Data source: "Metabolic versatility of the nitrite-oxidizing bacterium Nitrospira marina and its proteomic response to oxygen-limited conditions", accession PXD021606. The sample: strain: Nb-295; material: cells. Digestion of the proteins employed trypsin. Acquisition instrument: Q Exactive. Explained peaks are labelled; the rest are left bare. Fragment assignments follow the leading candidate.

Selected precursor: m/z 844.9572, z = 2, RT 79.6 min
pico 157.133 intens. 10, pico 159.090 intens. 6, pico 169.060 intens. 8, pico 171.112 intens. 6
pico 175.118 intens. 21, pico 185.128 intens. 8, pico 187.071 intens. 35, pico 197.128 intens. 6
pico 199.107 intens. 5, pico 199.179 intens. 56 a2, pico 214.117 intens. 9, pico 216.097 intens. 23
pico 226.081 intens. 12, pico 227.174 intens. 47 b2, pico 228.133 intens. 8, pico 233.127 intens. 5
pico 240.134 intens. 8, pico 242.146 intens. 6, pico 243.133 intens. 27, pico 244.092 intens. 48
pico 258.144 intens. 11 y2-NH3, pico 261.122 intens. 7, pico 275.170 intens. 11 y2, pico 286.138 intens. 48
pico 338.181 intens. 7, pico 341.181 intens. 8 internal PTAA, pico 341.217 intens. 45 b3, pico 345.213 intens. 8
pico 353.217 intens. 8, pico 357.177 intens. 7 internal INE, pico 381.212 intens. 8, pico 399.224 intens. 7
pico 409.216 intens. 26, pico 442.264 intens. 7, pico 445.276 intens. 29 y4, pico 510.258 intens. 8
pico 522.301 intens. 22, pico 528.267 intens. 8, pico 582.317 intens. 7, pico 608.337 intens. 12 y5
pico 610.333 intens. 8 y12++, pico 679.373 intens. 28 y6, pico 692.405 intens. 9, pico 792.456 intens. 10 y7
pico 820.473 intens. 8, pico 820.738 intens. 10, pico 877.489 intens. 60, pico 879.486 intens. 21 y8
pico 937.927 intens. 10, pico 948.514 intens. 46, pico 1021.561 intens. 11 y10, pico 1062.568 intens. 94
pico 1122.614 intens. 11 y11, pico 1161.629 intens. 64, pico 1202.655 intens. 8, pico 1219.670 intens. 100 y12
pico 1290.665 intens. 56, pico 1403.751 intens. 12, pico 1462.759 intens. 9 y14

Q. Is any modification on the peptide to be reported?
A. No modifications to list.

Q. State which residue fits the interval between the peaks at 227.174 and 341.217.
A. The two peaks differ by 114.043; this matches asparagine (N), residue mass 114.043.

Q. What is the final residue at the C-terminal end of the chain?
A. Lysine (K)

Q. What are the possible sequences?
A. IINEPTAASLAYGLQK
Probability: 0.90
Close rivals: none found

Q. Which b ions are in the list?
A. b2 and b3.

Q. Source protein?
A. Chaperone protein DnaK (hscA, D8P865, Nitrospira defluvii), residues 164 to 179 (shared; other genes: 1).

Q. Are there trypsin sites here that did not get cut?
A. Zero missed sites.